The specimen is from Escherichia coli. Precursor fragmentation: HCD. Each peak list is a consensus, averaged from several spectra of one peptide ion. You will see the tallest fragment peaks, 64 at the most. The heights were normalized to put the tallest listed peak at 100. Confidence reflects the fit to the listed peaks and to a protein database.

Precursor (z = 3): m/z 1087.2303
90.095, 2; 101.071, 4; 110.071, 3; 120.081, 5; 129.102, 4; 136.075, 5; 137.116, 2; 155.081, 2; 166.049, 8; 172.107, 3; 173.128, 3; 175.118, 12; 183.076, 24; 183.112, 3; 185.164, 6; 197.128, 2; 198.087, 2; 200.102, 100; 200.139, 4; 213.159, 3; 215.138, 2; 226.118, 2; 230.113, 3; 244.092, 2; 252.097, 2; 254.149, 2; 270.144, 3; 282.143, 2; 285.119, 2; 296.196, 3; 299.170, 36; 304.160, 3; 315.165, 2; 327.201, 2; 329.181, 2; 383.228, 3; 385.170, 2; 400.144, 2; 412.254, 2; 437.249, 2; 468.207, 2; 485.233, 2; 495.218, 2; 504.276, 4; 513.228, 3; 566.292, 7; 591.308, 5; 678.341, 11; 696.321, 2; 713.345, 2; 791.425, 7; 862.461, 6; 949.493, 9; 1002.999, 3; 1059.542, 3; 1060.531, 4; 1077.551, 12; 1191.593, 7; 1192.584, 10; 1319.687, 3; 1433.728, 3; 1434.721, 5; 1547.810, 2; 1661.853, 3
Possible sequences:
1) AQVINTN(+0.98)SLSLITQNNIN(+0.98)KNQSALSSSIER (35%)
2) AQVIN(+0.98)TNSLSLITQNNIN(+0.98)KNQSALSSSIER (35%)
3) AQVINTN(+0.98)SLSLITQNN(+0.98)INKNQSALSSSIER (5%)
4) AQVIN(+0.98)TNSLSLITQNN(+0.98)INKNQSALSSSIER (5%)
Source protein: Flagellin (fliC, P04949) | Species: Escherichia coli
Identified fragments for the leading candidate: 101.071 Q immonium, 172.107 a2, 175.118 y1, 183.076 b2-NH3, 185.164 internal VI-CO, 197.128 internal IT-H2O, 200.102 b2, 213.159 internal VI, 215.138 internal IT, 230.113 internal TQ, 282.143 b3-NH3, 299.170 b3, 304.160 y2, 327.201 internal VIN, 329.181 internal INT, 412.254 b4, 504.276 y4, 591.308 y5, 678.341 y6, 791.425 y7, 862.461 y8, 949.493 y9, 1002.999 y18(2+), 1059.542 y19(2+), 1060.531 y10-NH3, 1077.551 y10, 1191.593 y11, 1319.687 y12, 1434.721 y13, 1547.810 y14, 1661.853 y15